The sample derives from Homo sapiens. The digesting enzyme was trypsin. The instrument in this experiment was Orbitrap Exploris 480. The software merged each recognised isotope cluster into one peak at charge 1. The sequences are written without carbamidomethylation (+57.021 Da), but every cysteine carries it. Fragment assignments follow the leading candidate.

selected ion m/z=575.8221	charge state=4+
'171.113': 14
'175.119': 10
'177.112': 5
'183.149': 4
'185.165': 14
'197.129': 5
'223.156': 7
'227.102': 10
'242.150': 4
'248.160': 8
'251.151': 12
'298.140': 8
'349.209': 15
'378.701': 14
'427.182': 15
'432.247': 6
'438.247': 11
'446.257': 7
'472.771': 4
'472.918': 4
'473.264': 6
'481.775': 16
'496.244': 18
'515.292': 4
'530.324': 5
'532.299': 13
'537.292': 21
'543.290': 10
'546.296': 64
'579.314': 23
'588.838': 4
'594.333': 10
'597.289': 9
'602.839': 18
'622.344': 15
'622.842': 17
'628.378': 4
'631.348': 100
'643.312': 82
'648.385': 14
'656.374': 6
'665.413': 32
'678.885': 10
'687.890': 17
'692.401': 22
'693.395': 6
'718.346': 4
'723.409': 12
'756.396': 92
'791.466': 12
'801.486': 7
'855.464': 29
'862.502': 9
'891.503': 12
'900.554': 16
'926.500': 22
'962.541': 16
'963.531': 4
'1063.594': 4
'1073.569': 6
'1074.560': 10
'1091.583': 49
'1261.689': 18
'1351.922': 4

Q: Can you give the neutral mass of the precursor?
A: 2299.259 Da, i.e. (m/z − 1.00728) × 4.

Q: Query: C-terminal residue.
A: Lysine (K).

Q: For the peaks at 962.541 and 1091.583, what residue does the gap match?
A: The spacing of 129.042 matches glutamate (E), whose residue mass is 129.043.

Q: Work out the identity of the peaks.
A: y2 +TK = 248.160, y3 +T = 349.209, y4 +M[Oxidation] = 496.244, y5 +F = 643.312, y6 +I = 756.396, y6^2 = 378.701, y7 +V = 855.464, y8 +A = 926.500, b6 = 665.413, b8 +PE = 891.503, b8^2 = 446.257, b9 +A = 962.541, b9^2 = 481.775, b10 +E = 1091.583, b10^2 = 546.296, b11^2 +I = 602.839, b12 +G = 1261.689, b12^2 = 631.348, b13^2 +L = 687.890, b14^2 +A = 723.409, y4-CH4SO = 432.247, y5-CH4SO = 579.314, y6-CH4SO = 692.401, y7-CH4SO = 791.466, y8-CH4SO = 862.502, b4-NH3 = 438.247, b6-NH3 = 648.385, b9-H2O^2 = 472.771, b9-NH3^2 = 473.264, b10-H2O = 1073.569, b10-NH3 = 1074.560, b10-H2O^2 = 537.292, b12-H2O^2 = 622.344, b13-H2O^2 = 678.885, a10 = 1063.594, int. GL = 171.113, int. PE = 227.102, int. GLA = 242.150, int. PEA = 298.140, int. PEAE = 427.182, int. PEAEIG = 597.289, b12-H2O^2 iso1 = 622.842

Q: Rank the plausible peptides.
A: QGLRPIPEAEIGLAVIFM[Oxidation]TTK
ID confidence: confident
Lower-ranked matches: none

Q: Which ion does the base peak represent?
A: At m/z 631.348 the ion is b12^2, which denotes the first 12 residues (QGLRPIPEAEIG), charge 2+.